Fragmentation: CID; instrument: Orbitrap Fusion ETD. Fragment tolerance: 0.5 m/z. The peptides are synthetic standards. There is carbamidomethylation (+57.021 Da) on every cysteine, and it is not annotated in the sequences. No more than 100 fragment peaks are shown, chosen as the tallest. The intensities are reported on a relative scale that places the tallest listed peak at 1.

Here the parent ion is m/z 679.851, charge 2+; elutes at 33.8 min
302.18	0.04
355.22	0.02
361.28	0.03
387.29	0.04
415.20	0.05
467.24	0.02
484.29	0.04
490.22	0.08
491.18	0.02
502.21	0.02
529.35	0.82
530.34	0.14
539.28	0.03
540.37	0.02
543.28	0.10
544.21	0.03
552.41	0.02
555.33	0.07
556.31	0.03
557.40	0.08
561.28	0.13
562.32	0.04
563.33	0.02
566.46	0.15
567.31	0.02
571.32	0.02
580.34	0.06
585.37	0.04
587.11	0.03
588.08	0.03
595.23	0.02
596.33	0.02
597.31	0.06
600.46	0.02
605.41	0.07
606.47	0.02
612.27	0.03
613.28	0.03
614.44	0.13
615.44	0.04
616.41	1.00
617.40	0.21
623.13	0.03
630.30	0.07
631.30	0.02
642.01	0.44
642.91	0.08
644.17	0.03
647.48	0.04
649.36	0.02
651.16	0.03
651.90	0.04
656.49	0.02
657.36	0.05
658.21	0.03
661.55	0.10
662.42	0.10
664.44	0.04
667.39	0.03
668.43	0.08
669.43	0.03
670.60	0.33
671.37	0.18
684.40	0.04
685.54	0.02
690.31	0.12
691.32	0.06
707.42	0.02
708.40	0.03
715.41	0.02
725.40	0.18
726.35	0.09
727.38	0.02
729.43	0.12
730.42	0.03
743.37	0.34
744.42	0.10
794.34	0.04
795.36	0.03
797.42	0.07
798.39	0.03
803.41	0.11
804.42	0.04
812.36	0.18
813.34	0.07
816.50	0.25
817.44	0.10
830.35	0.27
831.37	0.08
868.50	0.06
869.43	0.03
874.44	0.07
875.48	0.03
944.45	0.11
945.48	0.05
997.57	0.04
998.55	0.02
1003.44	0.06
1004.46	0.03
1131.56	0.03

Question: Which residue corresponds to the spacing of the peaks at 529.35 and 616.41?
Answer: Delta = 87.06; match: serine (S) (residue mass 87.03).

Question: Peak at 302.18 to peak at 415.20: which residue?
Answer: Observed difference: 113.02. Matching residue: leucine or isoleucine (L/I). Residue mass: 113.08.

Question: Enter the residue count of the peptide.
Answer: 13 residues.

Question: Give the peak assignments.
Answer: 302.18 b3; 387.29 a4; 415.20 b4; 529.35 y5; 530.34 y5 13C; 543.28 b5; 544.21 b5 13C; 612.27 b6-H2O; 614.44 b12++; 616.41 y6; 617.40 y6 13C; 630.30 b6; 631.30 b6 13C; 670.60 p-H2O++; 725.40 b7-H2O; 729.43 y7; 730.42 y7 13C; 743.37 b7; 744.42 b7 13C; 812.36 b8-H2O; 816.50 y8; 817.44 y8 13C; 830.35 b8; 831.37 b8 13C; 944.45 y9; 945.48 y9 13C

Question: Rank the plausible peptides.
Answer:
#1 GEDLQSISPGSRL (99%)